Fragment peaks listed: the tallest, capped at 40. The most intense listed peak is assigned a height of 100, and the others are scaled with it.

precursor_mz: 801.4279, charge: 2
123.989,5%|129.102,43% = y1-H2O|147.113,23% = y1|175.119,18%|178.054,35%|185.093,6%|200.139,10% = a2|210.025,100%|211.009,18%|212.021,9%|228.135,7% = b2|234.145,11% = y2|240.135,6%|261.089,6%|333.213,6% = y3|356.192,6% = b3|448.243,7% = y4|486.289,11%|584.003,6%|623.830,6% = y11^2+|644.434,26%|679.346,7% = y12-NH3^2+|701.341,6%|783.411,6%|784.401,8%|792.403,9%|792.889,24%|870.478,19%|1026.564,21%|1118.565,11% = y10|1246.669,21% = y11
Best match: NLQKQDLSNLDVSK
Estimated probability: 0.99
Molecular formula: C67H116N20O25 | Monoisotopic mass: 1600.8420 Da | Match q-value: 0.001 | Measured neutral mass: 1600.841 Da | Order not fixed by the main ion series: N1-L2, Q5-L10

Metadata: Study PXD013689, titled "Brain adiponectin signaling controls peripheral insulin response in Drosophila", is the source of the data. The origin of the sample is Drosophila melanogaster. Sample conditions: material: whole larvae lysate; extract: anti-Myc immunoprecipitation. Cleaved with trypsin. Instrument: Q Exactive.